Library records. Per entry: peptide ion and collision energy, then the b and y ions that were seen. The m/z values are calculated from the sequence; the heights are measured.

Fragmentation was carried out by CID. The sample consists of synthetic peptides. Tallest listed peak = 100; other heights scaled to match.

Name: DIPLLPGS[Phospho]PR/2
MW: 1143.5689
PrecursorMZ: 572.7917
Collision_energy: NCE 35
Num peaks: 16
175.119 2 y1
229.118 2 b2
272.172 2 y2
326.171 2 b3
353.668 5 y6++
410.210 1 y7++
439.170 5 y3
458.736 100 y8++
496.192 1 y4
515.278 5 y9++
552.339 25 b5
593.244 29 y5
706.413 5 b7
819.412 1 y7
916.465 4 y8
970.465 2 b9

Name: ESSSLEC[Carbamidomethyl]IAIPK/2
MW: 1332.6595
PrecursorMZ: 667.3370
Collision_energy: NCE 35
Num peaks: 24
217.082 2 b2
244.166 100 y2
357.250 64 y3
391.146 2 b4
415.726 1 y7++
428.287 16 y4
472.268 4 y8++
504.230 8 b5
515.784 4 y9++
541.371 11 y5
559.300 10 y10++
602.816 6 y11++
633.273 7 b6
701.401 29 y6
793.303 3 b7
830.444 55 y7
906.387 7 b8
943.528 13 y8
977.424 37 b9
1030.560 6 y9
1090.509 73 b10
1117.592 7 y10
1187.561 3 b11
1204.624 1 y11

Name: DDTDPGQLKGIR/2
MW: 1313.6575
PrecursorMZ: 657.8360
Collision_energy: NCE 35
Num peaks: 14
231.061 2 b2
345.224 4 y3
386.245 2 y7++
434.772 100 y8++
447.136 5 b4
473.319 3 y4
492.285 1 y9++
542.809 12 y10++
586.404 3 y5
600.323 8 y11++
771.484 3 y7
842.353 2 b8
868.536 27 y8
1140.553 1 b11

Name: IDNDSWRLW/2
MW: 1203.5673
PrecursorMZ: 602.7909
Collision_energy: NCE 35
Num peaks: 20
205.097 44 y1
229.118 24 b2
318.181 45 y2
343.161 10 b3
431.714 2 y6++
444.204 8 b7++
458.188 33 b4
474.282 62 y3
488.735 15 y7++
500.746 18 b8++
545.220 16 b5
546.249 11 y8++
660.362 56 y4
731.299 12 b6
747.394 60 y5
862.421 25 y6
887.401 60 b7
976.464 58 y7
1000.485 100 b8
1091.490 21 y8

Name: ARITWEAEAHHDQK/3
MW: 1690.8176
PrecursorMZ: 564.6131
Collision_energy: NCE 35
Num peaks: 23
275.171 8 y2
368.180 3 y6++
390.198 3 y3
414.722 1 b7++
442.277 2 b4
468.220 4 y8++
479.243 1 b8++
527.257 6 y4
583.291 3 b10++
628.357 3 b5
651.821 5 b11++
664.316 4 y5
709.334 100 b12++
732.847 1 y12++
735.353 3 y6
757.399 8 b6
773.363 17 b13++
828.436 3 b7
864.396 1 y7
935.433 1 y8
957.479 5 b8
1028.516 3 b9
1165.575 3 b10

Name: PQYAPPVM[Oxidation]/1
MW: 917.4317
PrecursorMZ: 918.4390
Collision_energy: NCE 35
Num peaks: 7
362.174 3 y3
459.227 100 y4
460.219 4 b4
530.264 8 y5
557.272 4 b5
693.328 3 y6
753.393 27 b7